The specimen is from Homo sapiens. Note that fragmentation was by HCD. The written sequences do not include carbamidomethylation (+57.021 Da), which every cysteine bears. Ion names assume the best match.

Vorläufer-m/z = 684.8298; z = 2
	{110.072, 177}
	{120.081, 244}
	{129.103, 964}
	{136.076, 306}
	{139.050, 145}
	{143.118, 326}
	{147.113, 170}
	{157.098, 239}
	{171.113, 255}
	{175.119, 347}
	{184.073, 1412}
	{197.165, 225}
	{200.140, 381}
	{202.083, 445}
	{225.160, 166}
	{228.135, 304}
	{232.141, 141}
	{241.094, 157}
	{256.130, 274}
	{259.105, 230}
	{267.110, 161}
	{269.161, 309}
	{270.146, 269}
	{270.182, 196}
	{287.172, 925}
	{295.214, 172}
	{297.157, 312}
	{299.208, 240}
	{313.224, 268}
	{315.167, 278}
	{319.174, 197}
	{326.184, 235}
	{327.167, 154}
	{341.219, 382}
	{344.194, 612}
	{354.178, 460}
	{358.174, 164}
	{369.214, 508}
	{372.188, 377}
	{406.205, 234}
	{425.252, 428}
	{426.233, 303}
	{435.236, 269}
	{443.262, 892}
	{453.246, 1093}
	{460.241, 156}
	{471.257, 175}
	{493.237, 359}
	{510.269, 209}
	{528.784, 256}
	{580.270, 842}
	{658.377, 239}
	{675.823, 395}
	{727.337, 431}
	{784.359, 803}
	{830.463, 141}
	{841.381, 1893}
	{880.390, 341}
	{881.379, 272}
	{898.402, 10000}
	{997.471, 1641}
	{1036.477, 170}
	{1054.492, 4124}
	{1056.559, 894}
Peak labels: y1 +R (175.119); y2 +G (232.141); y3 +S (319.174); y4 +S (406.205); y5 +S (493.237); y6 +S (580.270); y7 +F (727.337); y8 +G (784.359); y9 +G (841.381); y10 +G (898.402); y11 +V (997.471); y12 +G (1054.492); b3 +GSG (202.083); b4 +L (315.167); b5 +G (372.188); b6 +V (471.257); y10-H2O (880.390); y10-NH3 (881.379); y12-H2O (1036.477); b3-H2O (184.073); b4-H2O (297.157); b5-H2O (354.178); b6-H2O (453.246); b7-H2O (510.269); a4 (287.172); a5 (344.194); a6 (443.262); prec-H2O 2+ (675.823); int(GV-CO) (129.103); int(GL-CO) (143.118); int(GV) (157.098); int(GL) (171.113); int(GLG) (228.135); int(LGV) (270.182); imm. F (120.081)
Proposed sequence: GSGLGVGGGFSSSSGR
Probability correct: 0.99
Modified residues: none
Calculated monoisotopic mass: 1367.6430 Da
Precursor error: +1.5 ppm
Explained intensity: 80%
Backbone bonds with an ion: 13 of 15
Observed mass: 1367.645 Da
Stretches of unproven order: G1-G3